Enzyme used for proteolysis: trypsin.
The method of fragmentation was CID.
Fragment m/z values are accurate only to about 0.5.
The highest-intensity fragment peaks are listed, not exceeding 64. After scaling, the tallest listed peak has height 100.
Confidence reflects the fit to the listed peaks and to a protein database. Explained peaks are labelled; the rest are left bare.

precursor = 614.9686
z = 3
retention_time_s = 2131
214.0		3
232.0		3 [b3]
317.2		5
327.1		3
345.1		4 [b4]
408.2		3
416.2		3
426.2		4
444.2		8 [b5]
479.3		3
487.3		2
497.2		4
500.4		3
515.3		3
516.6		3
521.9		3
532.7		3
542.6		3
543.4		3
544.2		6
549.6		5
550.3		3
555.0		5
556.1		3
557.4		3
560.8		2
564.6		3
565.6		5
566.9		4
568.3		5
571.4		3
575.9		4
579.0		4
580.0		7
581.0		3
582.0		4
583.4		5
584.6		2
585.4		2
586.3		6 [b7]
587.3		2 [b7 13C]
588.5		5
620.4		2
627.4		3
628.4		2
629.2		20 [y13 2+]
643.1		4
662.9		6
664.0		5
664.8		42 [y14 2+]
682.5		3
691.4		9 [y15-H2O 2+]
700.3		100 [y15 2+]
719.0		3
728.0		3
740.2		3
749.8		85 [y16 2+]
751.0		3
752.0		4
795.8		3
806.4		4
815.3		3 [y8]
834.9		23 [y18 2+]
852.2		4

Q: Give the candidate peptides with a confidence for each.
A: SSGLVAAGLNSAGDSHSQGK
Assignment confidence: very high

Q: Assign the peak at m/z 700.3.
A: Identity of m/z 700.3: y15 2+ - the last 15 residues (AAGLNSAGDSHSQGK), charge 2+.

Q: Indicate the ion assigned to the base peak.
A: The ion y15 2+ accounts for m/z 700.3: the last 15 residues (AAGLNSAGDSHSQGK), charge 2+.

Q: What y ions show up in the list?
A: y8, y13, y14, y15, y16 and y18.

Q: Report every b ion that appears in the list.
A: b3, b4, b5 and b7.